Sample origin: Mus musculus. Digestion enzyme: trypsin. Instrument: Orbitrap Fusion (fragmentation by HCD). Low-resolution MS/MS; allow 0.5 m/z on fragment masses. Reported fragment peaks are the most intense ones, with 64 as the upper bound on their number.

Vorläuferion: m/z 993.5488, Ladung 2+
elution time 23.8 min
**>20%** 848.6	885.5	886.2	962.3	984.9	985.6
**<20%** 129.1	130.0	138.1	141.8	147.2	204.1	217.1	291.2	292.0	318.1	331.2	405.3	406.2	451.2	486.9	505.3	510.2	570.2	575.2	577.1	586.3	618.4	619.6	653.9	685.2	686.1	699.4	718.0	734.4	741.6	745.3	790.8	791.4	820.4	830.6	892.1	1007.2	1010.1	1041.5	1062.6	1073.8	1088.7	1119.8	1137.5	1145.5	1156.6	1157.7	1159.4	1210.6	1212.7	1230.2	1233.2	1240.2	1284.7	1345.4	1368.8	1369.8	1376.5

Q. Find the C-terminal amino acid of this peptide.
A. It is lysine (K).

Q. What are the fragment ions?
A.
precursor-H2O++: 984.9
y16++ or a8: 885.5
b15++: 848.6
b16++: 892.1
y6: 618.4
b13++: 741.6
b5: 575.2
b10: 1156.6
y8: 830.6
y3: 291.2
b6-H2O or b12++: 685.2
y10: 1073.8
y4: 406.2
y5: 505.3
y2: 204.1
b9: 1041.5
b2: 217.1
y1: 147.2
y1-H2O: 129.1
b12: 1368.8
b12 13C: 1369.8
b10 13C: 1157.7

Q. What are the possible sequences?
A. TDSRDKPLKDVIIVDSGK (confident)

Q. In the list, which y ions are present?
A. y1, y2, y3, y4, y5, y6, y8 and y10.

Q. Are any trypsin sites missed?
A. The sequence shows 2: after R4 and K9.